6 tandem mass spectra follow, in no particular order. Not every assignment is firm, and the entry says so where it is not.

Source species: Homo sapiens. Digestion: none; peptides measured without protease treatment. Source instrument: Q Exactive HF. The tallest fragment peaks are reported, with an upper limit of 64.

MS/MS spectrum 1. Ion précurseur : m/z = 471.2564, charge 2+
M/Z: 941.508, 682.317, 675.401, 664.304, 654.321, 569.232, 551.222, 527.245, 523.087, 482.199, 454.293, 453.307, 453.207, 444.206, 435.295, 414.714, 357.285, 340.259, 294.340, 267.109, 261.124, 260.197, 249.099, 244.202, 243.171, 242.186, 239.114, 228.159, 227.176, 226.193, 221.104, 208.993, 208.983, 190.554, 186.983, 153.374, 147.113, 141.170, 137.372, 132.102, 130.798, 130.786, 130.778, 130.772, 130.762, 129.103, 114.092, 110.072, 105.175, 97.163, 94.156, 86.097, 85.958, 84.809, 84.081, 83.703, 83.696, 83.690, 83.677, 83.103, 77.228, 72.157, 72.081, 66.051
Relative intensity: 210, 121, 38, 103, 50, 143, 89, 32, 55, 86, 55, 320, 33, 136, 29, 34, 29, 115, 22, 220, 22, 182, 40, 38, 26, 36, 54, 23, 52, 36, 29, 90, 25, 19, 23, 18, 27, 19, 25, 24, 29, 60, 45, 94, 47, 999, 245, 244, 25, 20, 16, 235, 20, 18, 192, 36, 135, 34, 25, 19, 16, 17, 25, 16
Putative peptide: no peptide assigned

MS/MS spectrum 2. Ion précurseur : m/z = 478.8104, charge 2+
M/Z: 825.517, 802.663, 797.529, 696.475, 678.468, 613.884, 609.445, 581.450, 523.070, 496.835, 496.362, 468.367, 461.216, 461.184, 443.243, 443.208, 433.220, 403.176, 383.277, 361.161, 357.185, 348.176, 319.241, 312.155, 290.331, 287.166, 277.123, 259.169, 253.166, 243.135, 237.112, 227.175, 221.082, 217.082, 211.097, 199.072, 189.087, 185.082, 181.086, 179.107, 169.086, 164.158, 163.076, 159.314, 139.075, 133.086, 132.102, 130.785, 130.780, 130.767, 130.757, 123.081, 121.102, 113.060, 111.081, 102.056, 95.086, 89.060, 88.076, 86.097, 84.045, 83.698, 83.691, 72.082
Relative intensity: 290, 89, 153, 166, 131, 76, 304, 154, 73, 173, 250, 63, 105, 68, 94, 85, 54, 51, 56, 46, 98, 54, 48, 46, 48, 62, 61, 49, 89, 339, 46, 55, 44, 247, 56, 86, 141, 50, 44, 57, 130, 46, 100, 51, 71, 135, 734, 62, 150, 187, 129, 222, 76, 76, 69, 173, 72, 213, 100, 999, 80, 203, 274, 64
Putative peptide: none found

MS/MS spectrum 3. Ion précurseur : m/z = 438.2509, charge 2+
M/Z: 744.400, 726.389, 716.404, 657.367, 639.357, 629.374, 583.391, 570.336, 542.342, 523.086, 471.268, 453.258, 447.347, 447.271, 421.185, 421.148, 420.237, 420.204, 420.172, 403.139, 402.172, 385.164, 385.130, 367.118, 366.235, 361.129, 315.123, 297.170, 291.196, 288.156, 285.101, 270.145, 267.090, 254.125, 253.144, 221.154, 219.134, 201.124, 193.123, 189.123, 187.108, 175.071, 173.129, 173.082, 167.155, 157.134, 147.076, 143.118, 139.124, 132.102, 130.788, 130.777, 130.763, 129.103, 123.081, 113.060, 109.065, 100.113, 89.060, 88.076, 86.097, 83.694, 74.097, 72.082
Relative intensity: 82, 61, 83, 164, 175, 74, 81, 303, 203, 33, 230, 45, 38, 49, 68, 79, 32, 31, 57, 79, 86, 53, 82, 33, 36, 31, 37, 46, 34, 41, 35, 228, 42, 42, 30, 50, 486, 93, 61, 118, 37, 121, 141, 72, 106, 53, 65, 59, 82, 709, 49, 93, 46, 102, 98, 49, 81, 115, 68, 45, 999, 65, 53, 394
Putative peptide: VSLRNSSL
Probability correct: 75%
Alternative assignments: SIRNSVSL, probability 10%
More than one sequence is compatible with the scan.
Labelled peaks for the leading candidate:
ion	m/z
imm V	72.082
imm L/I	86.097
y1	132.102
int(SS-CO)	147.076
int(SS)	175.071
b2	187.108
y2-H2O	201.124
y2	219.134
y3-H2O	288.156
int(SLRN)	471.268
a5	542.342
b5	570.336
a6	629.374
b6-H2O	639.357
b6	657.367
a7	716.404
b7-H2O	726.389
b7	744.400

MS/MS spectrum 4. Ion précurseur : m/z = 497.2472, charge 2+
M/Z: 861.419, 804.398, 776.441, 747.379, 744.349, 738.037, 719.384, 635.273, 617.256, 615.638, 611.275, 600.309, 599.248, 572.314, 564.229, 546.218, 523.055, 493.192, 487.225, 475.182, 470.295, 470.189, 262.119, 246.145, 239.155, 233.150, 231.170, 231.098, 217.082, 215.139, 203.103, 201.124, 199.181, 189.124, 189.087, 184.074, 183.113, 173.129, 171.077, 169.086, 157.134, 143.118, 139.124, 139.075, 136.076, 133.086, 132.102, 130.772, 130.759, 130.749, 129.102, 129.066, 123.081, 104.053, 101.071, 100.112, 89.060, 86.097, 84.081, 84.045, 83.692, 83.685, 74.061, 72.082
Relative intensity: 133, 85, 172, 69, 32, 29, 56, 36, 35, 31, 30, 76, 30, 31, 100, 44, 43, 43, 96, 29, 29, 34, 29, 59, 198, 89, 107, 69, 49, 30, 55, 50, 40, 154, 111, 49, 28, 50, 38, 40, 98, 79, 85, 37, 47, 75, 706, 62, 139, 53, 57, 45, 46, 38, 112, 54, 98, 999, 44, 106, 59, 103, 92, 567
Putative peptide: TEFDAAQVL
Probability correct: 95%
Labelled peaks:
ion	m/z
imm V	72.082
a1	74.061
imm E-H2O	84.045
imm L/I	86.097
imm Q	101.071
y1	132.102
a2	203.103
b2	231.098
y2	231.170
b4-H2O	475.182
b4	493.192
b5-H2O	546.218
b5	564.229
b6-H2O	617.256
b6	635.273

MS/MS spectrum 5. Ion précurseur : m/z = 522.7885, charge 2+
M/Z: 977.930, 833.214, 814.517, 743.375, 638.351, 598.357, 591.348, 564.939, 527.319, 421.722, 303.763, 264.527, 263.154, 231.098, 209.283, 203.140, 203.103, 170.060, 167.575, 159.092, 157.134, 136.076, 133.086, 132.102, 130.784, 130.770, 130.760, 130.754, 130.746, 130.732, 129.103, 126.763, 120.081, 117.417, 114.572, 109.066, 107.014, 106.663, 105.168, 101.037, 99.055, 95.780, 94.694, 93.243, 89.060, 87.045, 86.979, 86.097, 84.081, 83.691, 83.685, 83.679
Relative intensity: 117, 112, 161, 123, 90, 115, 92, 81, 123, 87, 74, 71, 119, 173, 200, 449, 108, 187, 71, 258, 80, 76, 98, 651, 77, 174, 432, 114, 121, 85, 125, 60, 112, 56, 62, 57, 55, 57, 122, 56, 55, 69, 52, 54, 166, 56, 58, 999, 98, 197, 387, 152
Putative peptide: no reliable match

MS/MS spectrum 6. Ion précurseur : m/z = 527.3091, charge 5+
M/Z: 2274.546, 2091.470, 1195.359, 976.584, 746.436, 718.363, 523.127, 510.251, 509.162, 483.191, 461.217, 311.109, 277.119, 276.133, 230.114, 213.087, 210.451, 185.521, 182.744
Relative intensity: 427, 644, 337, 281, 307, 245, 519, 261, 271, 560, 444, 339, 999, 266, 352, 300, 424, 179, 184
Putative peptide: not identified